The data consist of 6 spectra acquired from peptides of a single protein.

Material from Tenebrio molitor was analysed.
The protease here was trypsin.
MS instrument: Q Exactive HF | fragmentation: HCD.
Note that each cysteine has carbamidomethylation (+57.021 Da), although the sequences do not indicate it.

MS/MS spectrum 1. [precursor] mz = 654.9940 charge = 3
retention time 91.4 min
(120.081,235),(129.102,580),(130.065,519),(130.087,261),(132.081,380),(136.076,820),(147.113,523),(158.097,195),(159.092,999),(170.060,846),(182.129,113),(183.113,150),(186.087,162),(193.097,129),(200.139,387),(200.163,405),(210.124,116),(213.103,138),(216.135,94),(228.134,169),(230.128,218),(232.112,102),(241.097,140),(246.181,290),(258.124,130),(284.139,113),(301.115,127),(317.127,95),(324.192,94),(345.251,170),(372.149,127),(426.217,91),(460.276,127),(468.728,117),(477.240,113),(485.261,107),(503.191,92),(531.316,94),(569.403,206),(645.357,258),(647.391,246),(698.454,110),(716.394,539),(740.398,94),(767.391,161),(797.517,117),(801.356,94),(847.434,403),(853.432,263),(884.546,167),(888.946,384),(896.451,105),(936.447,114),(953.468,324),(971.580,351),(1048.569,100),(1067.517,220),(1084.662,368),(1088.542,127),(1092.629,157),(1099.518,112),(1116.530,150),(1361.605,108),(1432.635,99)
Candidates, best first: {"WAARPWQGYMANADVVK": "firm, 99%"}
Peaks accounted for:
147.113  y1 +K
246.181  y2 +V
345.251  y3 +V
460.276  y4 +D
531.316  y5 +A
645.357  y6 +N
716.394  y7 +A
847.434  y8 +M
1067.517  y10 +GY
853.432  y15(2+)
888.946  y16(2+) +A
258.124  b2 +WA
485.261  b4 +AR
896.451  b7 +PWQ
953.468  b8 +G
477.240  b8(2+)
1116.530  b9 +Y
129.102  y1-H2O
130.087  y1-NH3
936.447  b8-NH3
468.728  b8-NH3(2+)
1099.518  b9-NH3
801.356  b14-NH3(2+)
230.128  a2
1088.542  a9
186.087  QG internal
284.139  PW internal
301.115  NAD internal
317.127  MAN internal
372.149  ANAD internal
136.076  Y immonium
159.092  W immonium

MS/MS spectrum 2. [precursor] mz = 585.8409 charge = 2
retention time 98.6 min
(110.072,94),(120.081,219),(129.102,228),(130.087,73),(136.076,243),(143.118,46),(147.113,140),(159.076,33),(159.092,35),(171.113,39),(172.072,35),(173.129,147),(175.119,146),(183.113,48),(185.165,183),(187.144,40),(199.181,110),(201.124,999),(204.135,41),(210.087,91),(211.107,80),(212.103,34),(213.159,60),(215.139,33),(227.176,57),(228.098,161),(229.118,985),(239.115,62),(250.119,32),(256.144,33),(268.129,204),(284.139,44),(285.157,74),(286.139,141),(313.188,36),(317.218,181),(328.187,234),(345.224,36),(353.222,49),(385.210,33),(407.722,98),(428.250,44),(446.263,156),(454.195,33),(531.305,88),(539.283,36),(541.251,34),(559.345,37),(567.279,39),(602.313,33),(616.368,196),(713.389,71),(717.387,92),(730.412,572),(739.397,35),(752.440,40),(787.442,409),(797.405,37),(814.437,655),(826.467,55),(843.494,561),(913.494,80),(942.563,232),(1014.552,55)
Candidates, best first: {"DLVINGIEGLK": "firm, 99%"}
Peaks accounted for:
147.113  y1 +K
317.218  y3 +GL
446.263  y4 +E
559.345  y5 +I
616.368  y6 +G
730.412  y7 +N
843.494  y8 +I
942.563  y9 +V
229.118  b2 +DL
328.187  b3 +V
129.102  y1-H2O
130.087  y1-NH3
428.250  y4-H2O
713.389  y7-NH3
826.467  y8-NH3
211.107  b2-H2O
201.124  a2
143.118  GI-CO internal
171.113  GI internal
172.072  NG internal
185.165  LV-CO internal
213.159  LV internal
285.157  ING internal

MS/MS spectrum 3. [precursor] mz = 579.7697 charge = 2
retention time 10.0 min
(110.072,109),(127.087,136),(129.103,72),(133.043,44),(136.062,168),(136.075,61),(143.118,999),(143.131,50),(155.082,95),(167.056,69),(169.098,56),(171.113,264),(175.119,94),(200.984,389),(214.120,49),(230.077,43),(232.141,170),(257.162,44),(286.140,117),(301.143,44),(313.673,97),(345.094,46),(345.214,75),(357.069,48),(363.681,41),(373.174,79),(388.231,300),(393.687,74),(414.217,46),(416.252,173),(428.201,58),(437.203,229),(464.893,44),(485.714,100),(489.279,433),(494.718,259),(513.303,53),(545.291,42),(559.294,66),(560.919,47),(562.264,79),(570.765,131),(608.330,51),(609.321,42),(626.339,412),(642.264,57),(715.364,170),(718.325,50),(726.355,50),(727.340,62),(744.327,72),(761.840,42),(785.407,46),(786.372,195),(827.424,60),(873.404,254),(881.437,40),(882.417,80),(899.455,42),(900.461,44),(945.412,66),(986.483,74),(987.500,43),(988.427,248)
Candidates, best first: {"GLDSCHTGVGR": "firm, 99%"}
Peaks accounted for:
175.119  y1 +R
232.141  y2 +G
388.231  y4 +GV
489.279  y5 +T
626.339  y6 +H
313.673  y6(2+)
786.372  y7 +C
393.687  y7(2+)
873.404  y8 +S
437.203  y8(2+)
988.427  y9 +D
494.718  y9(2+)
171.113  b2 +GL
286.140  b3 +D
373.174  b4 +S
608.330  y6-H2O
428.201  y8-H2O(2+)
485.714  y9-H2O(2+)
143.118  a2
570.765  precursor-H2O(2+)
214.120  GVG internal
110.072  H immonium
133.043  C(cam) immonium

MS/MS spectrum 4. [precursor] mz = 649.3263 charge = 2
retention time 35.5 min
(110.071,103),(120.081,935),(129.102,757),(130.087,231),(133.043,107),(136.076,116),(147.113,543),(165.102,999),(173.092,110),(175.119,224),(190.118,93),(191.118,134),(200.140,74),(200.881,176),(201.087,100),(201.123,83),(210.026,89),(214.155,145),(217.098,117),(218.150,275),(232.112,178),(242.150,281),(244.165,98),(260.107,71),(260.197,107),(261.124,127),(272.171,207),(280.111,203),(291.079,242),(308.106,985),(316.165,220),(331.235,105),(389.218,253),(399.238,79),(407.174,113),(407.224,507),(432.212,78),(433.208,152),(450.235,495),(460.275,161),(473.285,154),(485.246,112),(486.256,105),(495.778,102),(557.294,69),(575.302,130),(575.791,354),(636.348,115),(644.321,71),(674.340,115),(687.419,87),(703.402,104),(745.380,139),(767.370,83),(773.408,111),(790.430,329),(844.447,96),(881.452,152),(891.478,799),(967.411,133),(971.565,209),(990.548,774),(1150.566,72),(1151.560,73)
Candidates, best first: {"FCVTSKDELAK": "firm, 99%"}
Peaks accounted for:
147.113  y1 +K
218.150  y2 +A
331.235  y3 +L
460.275  y4 +E
575.302  y5 +D
703.402  y6 +K
790.430  y7 +S
891.478  y8 +T
990.548  y9 +V
495.778  y9(2+)
1150.566  y10 +C
575.791  y10(2+)
308.106  b2 +FC
407.174  b3 +V
967.411  b8
129.102  y1-H2O
130.087  y1-NH3
200.140  y2-H2O
201.123  y2-NH3
557.294  y5-H2O
773.408  y7-NH3
280.111  a2
232.112  CV-CO internal
260.107  CV internal
432.212  TSKD internal
486.256  KDEL internal
120.081  F immonium
133.043  C(cam) immonium
1151.560  y10 iso1

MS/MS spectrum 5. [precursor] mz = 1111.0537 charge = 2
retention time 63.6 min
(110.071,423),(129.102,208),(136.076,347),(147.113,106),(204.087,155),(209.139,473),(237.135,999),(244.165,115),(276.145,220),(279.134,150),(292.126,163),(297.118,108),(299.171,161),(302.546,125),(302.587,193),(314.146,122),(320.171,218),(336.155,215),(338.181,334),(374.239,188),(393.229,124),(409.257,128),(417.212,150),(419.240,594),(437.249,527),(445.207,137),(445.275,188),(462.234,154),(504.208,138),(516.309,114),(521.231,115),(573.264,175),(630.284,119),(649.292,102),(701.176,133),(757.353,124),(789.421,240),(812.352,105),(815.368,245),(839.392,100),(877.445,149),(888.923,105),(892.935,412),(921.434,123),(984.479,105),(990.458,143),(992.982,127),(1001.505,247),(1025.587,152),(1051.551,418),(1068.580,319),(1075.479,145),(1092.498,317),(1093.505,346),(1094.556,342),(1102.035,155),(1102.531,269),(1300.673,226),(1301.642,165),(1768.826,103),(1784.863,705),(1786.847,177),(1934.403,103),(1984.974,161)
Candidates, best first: {"HVTVPGNTDGKNPDSWAANLK": "good, 95%"}
Peaks accounted for:
147.113  y1 +K
374.239  y3 +NL
445.275  y4 +A
516.309  y5 +A
789.421  y7 +SW
1001.505  y9 +PD
1300.673  y12 +GKN
1784.863  y17
892.935  y17(2+)
1984.974  y19 +TV
992.982  y19(2+)
237.135  b2 +HV
338.181  b3 +T
437.249  b4 +V
921.434  b9
888.923  b17(2+)
129.102  y1-H2O
984.479  y9-NH3
320.171  b3-H2O
419.240  b4-H2O
209.139  a2
409.257  a4
1102.035  precursor-H2O(2+)
1102.531  precursor-NH3(2+)
299.171  ANL internal
110.071  H immonium

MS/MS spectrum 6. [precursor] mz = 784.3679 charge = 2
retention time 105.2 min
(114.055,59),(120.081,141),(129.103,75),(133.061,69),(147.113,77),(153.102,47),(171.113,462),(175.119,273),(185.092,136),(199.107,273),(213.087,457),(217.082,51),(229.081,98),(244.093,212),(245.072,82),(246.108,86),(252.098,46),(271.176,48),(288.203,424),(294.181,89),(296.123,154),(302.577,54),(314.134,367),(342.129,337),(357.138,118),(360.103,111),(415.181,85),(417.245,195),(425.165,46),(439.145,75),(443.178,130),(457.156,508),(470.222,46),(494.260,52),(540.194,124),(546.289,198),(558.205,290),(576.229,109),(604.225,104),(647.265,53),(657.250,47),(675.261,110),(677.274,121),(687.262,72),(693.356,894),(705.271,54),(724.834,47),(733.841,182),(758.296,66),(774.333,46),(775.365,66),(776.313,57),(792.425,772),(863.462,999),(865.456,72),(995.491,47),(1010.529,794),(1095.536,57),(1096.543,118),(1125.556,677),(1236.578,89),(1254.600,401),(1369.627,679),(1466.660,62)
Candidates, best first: {"TPDEDFAVFEEIR": "firm, 99%"}
Peaks accounted for:
175.119  y1 +R
288.203  y2 +I
417.245  y3 +E
546.289  y4 +E
693.356  y5 +F
792.425  y6 +V
863.462  y7 +A
1010.529  y8 +F
1125.556  y9 +D
1254.600  y10 +E
1369.627  y11 +D
733.841  y12(2+) +P
199.107  b2 +TP
314.134  b3 +D
443.178  b4 +E
558.205  b5 +D
705.271  b6 +F
776.313  b7 +A
271.176  y2-NH3
1236.578  y10-H2O
724.834  y12-H2O(2+)
296.123  b3-H2O
425.165  b4-H2O
540.194  b5-H2O
687.262  b6-H2O
758.296  b7-H2O
171.113  a2
415.181  a4
677.274  a6
775.365  precursor-H2O(2+)
185.092  PD-CO internal
213.087  PD internal
342.129  PDE internal
360.103  DED internal
457.156  PDED internal
604.225  PDEDF internal
675.261  PDEDFA internal
120.081  F immonium

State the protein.
Transferrin-like domain-containing protein (GEV33_008718, A0A8J6LC27).

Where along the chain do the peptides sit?
TPDEDFAVFEEIR (383-395), DLVINGIEGLK (415-425), GLDSCHTGVGR (426-436), WAARPWQGYMANADVVK (584-600), FCVTSKDELAK (670-680), HVTVPGNTDGKNPDSWAANLK (883-903).

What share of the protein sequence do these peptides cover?
Of the 1012 residues in the protein, the peptides cover 84, or 8%.